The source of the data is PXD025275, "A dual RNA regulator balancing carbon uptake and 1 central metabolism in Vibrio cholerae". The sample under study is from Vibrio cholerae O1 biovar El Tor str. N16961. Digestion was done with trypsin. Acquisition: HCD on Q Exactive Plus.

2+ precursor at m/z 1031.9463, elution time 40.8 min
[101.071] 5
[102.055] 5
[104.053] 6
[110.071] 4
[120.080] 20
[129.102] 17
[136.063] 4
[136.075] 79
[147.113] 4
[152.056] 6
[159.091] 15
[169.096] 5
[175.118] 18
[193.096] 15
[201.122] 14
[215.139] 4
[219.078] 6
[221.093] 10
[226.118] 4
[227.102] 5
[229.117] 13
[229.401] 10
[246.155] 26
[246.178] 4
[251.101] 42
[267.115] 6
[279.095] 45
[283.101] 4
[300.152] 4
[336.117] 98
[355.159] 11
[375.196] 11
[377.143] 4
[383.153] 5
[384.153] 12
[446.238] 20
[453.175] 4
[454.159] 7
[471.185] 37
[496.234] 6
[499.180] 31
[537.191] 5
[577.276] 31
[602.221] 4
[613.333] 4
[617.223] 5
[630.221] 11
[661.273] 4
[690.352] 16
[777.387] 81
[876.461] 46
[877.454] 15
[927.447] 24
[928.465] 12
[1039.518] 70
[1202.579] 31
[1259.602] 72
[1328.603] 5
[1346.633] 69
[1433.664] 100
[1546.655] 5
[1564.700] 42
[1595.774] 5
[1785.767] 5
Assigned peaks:
m/z 175.118: y1
m/z 246.155: y2
m/z 375.196: y3
m/z 446.238: y4
m/z 577.276: y5
m/z 690.352: y6
m/z 777.387: y7
m/z 876.461: y8
m/z 1039.518: y9
m/z 1202.579: y10
m/z 1259.602: y11
m/z 1346.633: y12
m/z 1433.664: y13
m/z 1564.700: y14
m/z 279.095: b2
m/z 336.117: b3
m/z 499.180: b4
m/z 630.221: b5
m/z 251.101: a2
m/z 471.185: a4
m/z 602.221: a5
m/z 193.096: YG-CO internal
m/z 201.122: SL internal
m/z 219.078: MS internal
m/z 221.093: YG internal
m/z 384.153: YGY internal
m/z 102.055: imm E
m/z 104.053: imm M
m/z 136.075: imm Y
Proposed sequence: DYGYMSSGYYVSLMAEAR [0.99]
PTMs: none | Mass error: -1.5 ppm | Matched intensity: 80% | Cleavages seen: 16 of 17 | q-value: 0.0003 | Source protein: Ribosomal protein S6 modification protein-related protein (VC_2333, Q9KPN3) | Location: 49-66 | Observed mass: 2061.878 Da | Residues whose order the peaks leave open: D1-Y2